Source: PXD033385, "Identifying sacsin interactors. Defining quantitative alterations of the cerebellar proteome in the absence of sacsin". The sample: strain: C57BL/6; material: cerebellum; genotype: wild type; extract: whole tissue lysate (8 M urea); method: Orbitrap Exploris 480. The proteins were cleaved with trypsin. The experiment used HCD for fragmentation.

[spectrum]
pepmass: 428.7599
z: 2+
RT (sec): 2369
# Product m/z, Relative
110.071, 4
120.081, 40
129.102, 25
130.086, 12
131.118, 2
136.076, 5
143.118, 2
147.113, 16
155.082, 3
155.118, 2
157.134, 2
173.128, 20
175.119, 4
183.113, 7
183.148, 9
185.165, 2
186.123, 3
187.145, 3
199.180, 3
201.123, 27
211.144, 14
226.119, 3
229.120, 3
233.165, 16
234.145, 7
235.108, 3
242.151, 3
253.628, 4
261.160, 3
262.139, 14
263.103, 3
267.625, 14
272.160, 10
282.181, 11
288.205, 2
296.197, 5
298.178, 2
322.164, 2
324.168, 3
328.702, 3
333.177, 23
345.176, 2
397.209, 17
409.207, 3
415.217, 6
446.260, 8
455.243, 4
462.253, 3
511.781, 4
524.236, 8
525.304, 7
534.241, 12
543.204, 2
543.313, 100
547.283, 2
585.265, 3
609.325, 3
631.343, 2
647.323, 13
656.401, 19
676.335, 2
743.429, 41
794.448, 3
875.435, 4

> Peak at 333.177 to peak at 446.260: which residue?
Observed difference: 113.083. Matching residue: leucine or isoleucine (L/I). Residue mass: 113.084.

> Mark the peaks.
147.113: y1 +K
262.139: y2 +D
333.177: y3 +A
446.260: y4 +L
543.313: y5 +P
272.160: y5²⁺
656.401: y6 +I
328.702: y6²⁺
743.429: y7 +S
201.123: b2 +IS
129.102: y1-H2O
130.086: y1-NH3
525.304: y5-H2O
183.113: b2-H2O
296.197: b3-H2O
173.128: a2
183.148: int(IP-CO)
211.144: int(IP)
282.181: int(PLA)
298.178: int(SIP)
397.209: int(PLAD)

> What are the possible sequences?
- ISIPLADK [0.99]

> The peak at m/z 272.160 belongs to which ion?
For m/z 272.160, the assignment is y5²⁺: the last 5 residues (PLADK), charge 2+.

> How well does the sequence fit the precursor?
Error -1.5 ppm vs. calculated m/z 428.7606.